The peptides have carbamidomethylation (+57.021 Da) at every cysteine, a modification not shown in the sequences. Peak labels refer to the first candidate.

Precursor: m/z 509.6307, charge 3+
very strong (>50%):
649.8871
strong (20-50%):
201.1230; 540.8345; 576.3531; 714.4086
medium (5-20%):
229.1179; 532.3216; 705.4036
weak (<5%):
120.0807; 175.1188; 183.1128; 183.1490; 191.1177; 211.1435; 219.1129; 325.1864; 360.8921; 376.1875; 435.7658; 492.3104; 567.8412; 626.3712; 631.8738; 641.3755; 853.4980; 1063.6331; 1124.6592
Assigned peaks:
- 649.8871: y11^2+
- 540.8345: y9^2+
- 714.4086: y12^2+
- 201.1230: a2
- 576.3531: y10^2+
- 229.1179: b2
- 532.3216: y9-17^2+
- 705.4036: y12-18^2+
- 120.0807: imm. F
- 175.1188: y1
- 376.1875: b3
- 641.3755: y11-17^2+
- 492.3104: y8^2+
- 435.7658: y7^2+
- 191.1177: FA-28 internal
- 853.4980: y7-17
- 567.8412: y10-17^2+
- 626.3712: y5-17
- 325.1864: PLN internal
- 183.1490: PL-28 internal
- 219.1129: FA internal
- 1063.6331: y9-17
- 211.1435: PL internal
Peptide call: VEFAPLNIQLARR
Est. probability: 99%
Modified residues: none
Measured neutral mass: 1525.870 Da
Stretches of unproven order: N7-R12

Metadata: The sample: run type: standard. Fragmented using HCD. The peptides are synthetic standards.